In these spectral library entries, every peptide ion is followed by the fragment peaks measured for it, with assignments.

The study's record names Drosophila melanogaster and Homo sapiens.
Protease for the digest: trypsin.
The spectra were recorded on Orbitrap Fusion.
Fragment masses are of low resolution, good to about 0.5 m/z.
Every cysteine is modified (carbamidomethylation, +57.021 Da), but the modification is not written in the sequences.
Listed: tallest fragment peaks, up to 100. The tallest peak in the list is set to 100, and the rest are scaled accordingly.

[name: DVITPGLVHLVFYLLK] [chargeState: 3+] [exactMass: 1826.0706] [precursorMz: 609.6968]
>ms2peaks
120.1 -> 25 <immonium F>
129.0 -> 13 <y1-H2O>
130.1 -> 14 <y1-NH3>
136.0 -> 23 <immonium Y>
141.0 -> 7
147.1 -> 19 <y1>
155.1 -> 6
159.1 -> 7
168.2 -> 6
169.1 -> 7
185.1 -> 7
187.1 -> 100 <a2>
188.1 -> 8
210.1 -> 9
211.0 -> 6
215.1 -> 46 <b2>
216.1 -> 7
227.2 -> 9
244.0 -> 6
260.2 -> 9 <y2>
267.1 -> 9
268.1 -> 20
278.1 -> 6
281.1 -> 23
282.2 -> 8
283.0 -> 8
309.2 -> 17
310.2 -> 11
315.1 -> 7
323.1 -> 6
328.0 -> 7 <b3>
331.2 -> 10
333.0 -> 7
339.1 -> 11
355.1 -> 20
358.7 -> 9
369.2 -> 7
387.9 -> 7
428.9 -> 10
430.2 -> 9
455.6 -> 7
462.1 -> 8
466.9 -> 12 <b9^2>
468.1 -> 15
476.1 -> 7
487.3 -> 7
507.2 -> 6
523.0 -> 14
536.6 -> 13
541.2 -> 6
552.8 -> 42
554.1 -> 7
559.1 -> 11
560.1 -> 7
564.2 -> 6
570.2 -> 8
574.2 -> 6
592.2 -> 11
607.2 -> 7
623.2 -> 7
637.4 -> 7
644.4 -> 6
649.1 -> 10
651.6 -> 17 <y11^2>
660.3 -> 6
664.0 -> 6
666.3 -> 14 <y5-NH3>
672.2 -> 13
677.3 -> 9
683.2 -> 7
684.2 -> 8
685.0 -> 8
691.2 -> 6
694.1 -> 7
700.1 -> 71 <y12^2>
701.0 -> 16
708.7 -> 9
719.1 -> 6
724.5 -> 11
726.1 -> 7
737.3 -> 8
740.0 -> 7
741.5 -> 11
750.5 -> 38 <y13^2>
761.5 -> 9
786.6 -> 6
789.1 -> 9
806.9 -> 9 <y14^2>
824.4 -> 6
833.4 -> 6
839.2 -> 6
878.3 -> 8
895.3 -> 8
909.3 -> 9
950.3 -> 20
992.7 -> 8
1007.7 -> 7
1032.4 -> 10
1033.5 -> 7
1139.5 -> 7
END
How sure: confident, 99%